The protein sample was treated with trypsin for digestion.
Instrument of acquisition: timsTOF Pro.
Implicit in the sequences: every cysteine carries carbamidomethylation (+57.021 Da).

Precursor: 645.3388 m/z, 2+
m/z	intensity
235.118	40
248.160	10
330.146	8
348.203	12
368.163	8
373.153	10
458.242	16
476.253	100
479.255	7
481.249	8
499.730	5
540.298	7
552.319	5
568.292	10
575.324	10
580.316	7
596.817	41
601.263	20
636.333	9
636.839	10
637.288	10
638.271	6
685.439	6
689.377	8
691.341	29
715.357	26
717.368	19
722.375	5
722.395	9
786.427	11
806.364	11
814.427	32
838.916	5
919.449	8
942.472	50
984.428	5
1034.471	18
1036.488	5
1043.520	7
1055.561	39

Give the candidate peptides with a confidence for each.
1) PHIGYFVPMTK (prob. 0.99)

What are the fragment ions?
b2 at 235.118 | y2 at 248.160 | int. PMT at 330.146 | b3 at 348.203 | int. GYF at 368.163 | y4-H2O at 458.242 | y4 at 476.253 | int. IGYF at 481.249 | b5 at 568.292 | y5 at 575.324 | y10^2 at 596.817 | precursor-H2O^2 at 636.333 | precursor-H2O^2+i at 636.839 | b6 at 715.357 | y6 at 722.395 | a7 at 786.427 | b7 at 814.427 | y8 at 942.472 | y9 at 1055.561